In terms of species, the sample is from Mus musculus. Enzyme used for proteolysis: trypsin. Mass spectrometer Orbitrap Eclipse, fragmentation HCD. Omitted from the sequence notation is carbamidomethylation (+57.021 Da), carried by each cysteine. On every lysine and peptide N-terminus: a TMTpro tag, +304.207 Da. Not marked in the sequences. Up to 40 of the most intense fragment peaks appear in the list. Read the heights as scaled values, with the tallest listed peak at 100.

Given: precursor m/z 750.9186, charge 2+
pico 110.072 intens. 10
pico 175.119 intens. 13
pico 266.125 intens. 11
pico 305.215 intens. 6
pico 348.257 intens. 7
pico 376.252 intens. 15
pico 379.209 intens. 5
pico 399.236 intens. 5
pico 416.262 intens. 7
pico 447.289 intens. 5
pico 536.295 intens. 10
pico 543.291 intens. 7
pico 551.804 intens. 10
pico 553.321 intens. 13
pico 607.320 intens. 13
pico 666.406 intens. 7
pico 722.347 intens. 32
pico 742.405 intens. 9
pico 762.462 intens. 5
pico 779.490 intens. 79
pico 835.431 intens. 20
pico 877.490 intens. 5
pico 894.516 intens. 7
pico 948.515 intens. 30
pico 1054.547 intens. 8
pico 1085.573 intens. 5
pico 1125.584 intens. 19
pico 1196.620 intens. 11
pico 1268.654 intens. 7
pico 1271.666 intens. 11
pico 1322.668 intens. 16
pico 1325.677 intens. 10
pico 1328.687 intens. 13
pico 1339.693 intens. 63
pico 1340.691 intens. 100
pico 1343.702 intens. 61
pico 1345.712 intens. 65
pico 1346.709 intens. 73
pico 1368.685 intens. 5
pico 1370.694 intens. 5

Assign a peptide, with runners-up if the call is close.
AACDLLHQLR
Estimated confidence: 99%

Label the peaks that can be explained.
mz,ion
110.07,H immonium
175.12,y_1
266.13,int. HQ
305.22,cleaved tag
348.26,a_1
376.25,b_1
379.21,int. LHQ
399.24,y_3-NH3
416.26,y_3
447.29,b_2
536.30,y_4-NH3
543.29,b_7++
553.32,y_4
607.32,b_3
666.41,y_5
722.35,b_4
742.41,parent-NH3++
762.46,y_6-NH3
779.49,y_6
835.43,b_5
877.49,y_7-NH3
894.52,y_7
948.52,b_6
1054.55,y_8
1085.57,b_7
1125.58,y_9